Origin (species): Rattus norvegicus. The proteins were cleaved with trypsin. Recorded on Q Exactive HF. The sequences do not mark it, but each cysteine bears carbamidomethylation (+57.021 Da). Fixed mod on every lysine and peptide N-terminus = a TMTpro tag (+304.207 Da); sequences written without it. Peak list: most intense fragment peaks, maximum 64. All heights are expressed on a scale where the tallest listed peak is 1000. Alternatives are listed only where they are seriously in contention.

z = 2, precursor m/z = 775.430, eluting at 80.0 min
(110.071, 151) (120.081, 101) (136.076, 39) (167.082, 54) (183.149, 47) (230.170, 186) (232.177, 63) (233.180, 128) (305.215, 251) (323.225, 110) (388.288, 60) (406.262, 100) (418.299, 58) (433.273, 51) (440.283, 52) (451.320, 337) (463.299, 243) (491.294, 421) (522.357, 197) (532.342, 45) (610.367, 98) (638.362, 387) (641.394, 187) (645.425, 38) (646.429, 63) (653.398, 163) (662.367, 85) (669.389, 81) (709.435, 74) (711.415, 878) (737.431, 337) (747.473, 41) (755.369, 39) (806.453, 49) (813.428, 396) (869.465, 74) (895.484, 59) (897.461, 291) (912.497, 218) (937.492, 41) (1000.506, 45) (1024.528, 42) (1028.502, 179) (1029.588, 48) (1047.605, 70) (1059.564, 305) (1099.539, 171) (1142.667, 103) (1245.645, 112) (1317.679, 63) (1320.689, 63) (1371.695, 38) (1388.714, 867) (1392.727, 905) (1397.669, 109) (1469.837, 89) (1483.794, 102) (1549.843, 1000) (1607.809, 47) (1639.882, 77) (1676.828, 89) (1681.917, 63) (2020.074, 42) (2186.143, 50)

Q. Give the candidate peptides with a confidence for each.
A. WFVCMAK
Estimated probability: 99%

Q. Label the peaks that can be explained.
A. 120.081 -> Imm-F | 305.215 -> intact tag | 451.320 -> y1 | 463.299 -> a1 | 491.294 -> b1 | 522.357 -> y2 | 610.367 -> a2 | 638.362 -> b2 | 653.398 -> y3 | 709.435 -> a3 | 737.431 -> b3 | 813.428 -> y4 | 869.465 -> a4 | 897.461 -> b4 | 912.497 -> y5 | 1000.506 -> a5 | 1028.502 -> b5 | 1059.564 -> y6 | 1099.539 -> b6 | 1549.843 -> parent

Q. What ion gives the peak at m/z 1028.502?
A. m/z 1028.502 is due to b5, that is, the first 5 residues (WFVCM), charge 1+.

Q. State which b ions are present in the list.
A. b1, b2, b3, b4, b5 and b6.